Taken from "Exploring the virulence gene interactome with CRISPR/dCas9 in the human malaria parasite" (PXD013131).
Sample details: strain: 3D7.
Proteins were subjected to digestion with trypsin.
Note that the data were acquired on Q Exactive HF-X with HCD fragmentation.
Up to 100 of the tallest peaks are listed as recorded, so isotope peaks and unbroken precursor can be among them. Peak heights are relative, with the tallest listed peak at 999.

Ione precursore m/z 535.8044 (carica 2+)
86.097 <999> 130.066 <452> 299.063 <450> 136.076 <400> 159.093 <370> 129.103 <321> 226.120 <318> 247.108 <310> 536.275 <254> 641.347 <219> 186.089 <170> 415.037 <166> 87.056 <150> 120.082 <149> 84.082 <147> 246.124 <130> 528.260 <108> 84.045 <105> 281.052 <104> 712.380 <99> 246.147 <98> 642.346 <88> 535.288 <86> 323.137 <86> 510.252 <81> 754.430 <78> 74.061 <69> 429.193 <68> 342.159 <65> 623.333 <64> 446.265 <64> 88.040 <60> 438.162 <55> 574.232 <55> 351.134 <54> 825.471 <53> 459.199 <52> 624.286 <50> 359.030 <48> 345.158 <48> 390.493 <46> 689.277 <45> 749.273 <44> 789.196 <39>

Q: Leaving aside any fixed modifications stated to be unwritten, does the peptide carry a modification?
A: The answer is no.

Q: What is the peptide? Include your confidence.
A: FGHSVLIANI, 0.99

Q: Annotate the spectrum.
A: 86.097 immonium L/I, 87.056 immonium N, 120.082 immonium F, 246.147 y2, 342.159 b3, 429.193 b4, 510.252 b5-H2O, 528.260 b5, 623.333 b6-H2O, 641.347 b6, 642.346 b6 M+1, 754.430 b7, 825.471 b8